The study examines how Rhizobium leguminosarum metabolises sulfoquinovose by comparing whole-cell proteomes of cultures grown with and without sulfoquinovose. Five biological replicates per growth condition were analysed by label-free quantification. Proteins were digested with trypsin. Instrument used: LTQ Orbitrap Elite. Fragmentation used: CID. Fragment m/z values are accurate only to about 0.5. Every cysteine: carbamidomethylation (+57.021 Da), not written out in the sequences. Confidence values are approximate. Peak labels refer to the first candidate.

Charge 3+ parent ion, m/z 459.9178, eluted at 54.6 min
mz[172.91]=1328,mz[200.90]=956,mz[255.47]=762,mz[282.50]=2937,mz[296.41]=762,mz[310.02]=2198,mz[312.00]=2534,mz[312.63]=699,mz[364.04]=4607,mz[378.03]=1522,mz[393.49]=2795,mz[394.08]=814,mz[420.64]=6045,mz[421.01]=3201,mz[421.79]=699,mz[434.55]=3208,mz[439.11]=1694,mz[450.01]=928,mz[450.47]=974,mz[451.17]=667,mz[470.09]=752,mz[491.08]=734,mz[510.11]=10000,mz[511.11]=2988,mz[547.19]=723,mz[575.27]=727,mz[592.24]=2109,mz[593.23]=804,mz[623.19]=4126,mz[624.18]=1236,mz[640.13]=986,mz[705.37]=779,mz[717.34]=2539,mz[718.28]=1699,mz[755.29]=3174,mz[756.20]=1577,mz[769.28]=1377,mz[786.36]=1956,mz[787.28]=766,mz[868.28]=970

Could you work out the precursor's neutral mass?
Neutral mass: 1376.732 Da; formula: (m/z − 1.00728) × 3.

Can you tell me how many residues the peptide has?
Number of residues: 11.

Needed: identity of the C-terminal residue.
Lysine, K.

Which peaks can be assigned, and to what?
y2 +YK at 310.02; y3 +E at 439.11; y4 +A at 510.11; y4++ at 255.47; y5 +L at 623.19; y5++ at 312.00; y6 +Y at 786.36; y6++ at 393.49; y7++ +L at 450.47; y9++ +HL at 575.27; y10++ +E at 640.13; b5 at 592.24; b5++ at 296.41; b6 +Y at 755.29; b7 +L at 868.28; b7++ at 434.55; b8++ +A at 470.09; y6-NH3 at 769.28; b6++ or y9-H2O+++ at 378.03; y4 iso1 at 511.11; b5 iso1 at 593.23; y5 iso1 at 624.18; b6 iso1 at 756.20; y6 iso1 at 787.28

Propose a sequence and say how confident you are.
1. VEHLLYLAEYK | 0.99

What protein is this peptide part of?
Glutamine-dependent NAD(+) synthetase (nadE, A0A179BU75, Rhizobium leguminosarum), residues 519 to 529; number of other genes with the same peptide: 2.